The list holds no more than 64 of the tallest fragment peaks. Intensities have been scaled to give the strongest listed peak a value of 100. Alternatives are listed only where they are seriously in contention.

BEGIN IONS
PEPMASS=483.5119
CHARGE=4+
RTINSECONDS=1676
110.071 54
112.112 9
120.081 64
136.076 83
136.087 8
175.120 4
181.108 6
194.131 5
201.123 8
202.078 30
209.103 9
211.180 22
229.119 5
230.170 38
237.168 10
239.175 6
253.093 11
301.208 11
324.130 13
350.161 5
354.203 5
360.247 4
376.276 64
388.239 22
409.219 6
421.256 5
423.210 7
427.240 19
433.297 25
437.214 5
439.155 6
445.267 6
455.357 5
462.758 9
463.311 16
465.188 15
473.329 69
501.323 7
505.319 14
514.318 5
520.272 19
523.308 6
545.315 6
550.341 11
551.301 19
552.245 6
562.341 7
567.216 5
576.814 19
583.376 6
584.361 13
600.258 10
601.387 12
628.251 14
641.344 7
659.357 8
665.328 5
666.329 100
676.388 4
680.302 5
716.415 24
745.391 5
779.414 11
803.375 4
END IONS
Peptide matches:
1) [TMT6plex]-ASYDILDAHDQPK[TMT6plex] (0.99)
Modifications: a TMT 6/10/11-plex tag on the N-terminus and a TMT 6/10/11-plex tag on K13
Monoisotopic mass: 1930.0202 Da
Mass error: -0.9 ppm
Bond coverage: 12 of 12
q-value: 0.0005
Source protein: LURP-one-related family protein (EU348_15420, A0A411DQ60)
Protein positions: 99-111
Neutral mass: 1930.018 Da
Labelled peaks: y1 (376.276), y2 (473.329), y2^2+ (237.168), y3 (601.387), y4 (716.415), y5^2+ (427.240), y6^2+ (462.758), y7^2+ (520.272), y8^2+ (576.814), b1 (301.208), b2 (388.239), b3 (551.301), b4 (666.329), b5 (779.414), y3-H2O (583.376), y3-NH3 (584.361), a2 (360.247), a3 (523.308), internal AH-CO (181.108), internal DI-CO (201.123), internal AH (209.103), internal DI (229.119), internal HD (253.093), internal DAH (324.130), internal LDAH (437.214), internal DAHD (439.155), imm(H) (110.071), imm(Y) (136.076), whole tag (230.170)

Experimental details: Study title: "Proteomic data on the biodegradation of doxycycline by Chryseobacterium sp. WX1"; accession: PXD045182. Sample source (organism): Chryseobacterium sp. P567. Experimental condition: strain: WX1; material: cells; time: 24 h; medium: doxycycline degradation medium. Digest: trypsin. MS/MS on Orbitrap Exploris 480, fragmentation by HCD.